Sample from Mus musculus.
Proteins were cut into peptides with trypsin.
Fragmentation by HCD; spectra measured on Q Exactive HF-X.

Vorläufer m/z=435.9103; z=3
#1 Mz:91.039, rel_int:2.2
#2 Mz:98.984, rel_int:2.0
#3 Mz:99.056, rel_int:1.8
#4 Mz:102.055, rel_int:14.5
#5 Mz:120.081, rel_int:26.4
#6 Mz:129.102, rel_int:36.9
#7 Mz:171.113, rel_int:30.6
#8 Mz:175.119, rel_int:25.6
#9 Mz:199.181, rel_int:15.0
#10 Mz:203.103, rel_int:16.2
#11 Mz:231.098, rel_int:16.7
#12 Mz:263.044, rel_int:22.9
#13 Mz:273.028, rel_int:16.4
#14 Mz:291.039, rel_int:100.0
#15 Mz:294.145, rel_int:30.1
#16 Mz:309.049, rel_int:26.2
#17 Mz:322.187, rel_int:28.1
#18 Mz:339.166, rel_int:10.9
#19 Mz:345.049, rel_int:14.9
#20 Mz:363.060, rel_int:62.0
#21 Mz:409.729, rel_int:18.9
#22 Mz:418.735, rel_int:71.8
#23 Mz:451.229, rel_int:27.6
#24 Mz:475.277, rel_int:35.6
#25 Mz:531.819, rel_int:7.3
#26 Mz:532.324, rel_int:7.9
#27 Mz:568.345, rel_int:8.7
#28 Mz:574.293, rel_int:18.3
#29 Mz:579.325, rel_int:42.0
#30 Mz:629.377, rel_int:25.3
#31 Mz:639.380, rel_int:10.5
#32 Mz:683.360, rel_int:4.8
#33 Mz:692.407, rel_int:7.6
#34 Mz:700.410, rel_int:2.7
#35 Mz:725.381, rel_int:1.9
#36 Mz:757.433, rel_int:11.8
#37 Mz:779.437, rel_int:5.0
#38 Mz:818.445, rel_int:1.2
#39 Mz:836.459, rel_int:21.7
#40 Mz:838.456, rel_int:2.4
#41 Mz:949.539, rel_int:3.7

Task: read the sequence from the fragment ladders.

The uncharged mass of the precursor at m/z 435.9103 (3+) is 1304.709 Da.

y series, C-terminal end first, starting from the mass of water plus a proton (19.018):
y1 175.119: +156.101 = R
y2 322.187: +147.068 = F
y3 451.229: +129.042 = E
y4 579.325: +128.096 = K
y5 692.407: +113.082 = L/I
y6 779.437: +87.030 = S
y7 836.459: +57.022 = G
y8 949.539: +113.080 = L/I
How far from the last y ion to MH+? 356.18 = a stretch that the mass alone does not identify

Together the steps give (356.18 Da)LGSLKEFR, with each open stretch written as its mass. Any L could be I.

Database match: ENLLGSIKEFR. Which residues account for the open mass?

- ENL: calculated 356.170, observed 356.18
Whole peptide: calculated 1304.709 Da, measured 1304.709.

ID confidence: 0.99
Marked peaks:
y7^2+: 418.74
y4: 579.33
y8^2+: 475.28
internal LG: 171.11
y2: 322.19
y3: 451.23
imm F: 120.08
y1: 175.12
y7: 836.46
y7-18^2+: 409.73
a1: 102.06
b3-18: 339.17
y9^2+ M+1: 532.32
y5: 692.41
y9^2+: 531.82
y6: 779.44
y8: 949.54
y7-18: 818.45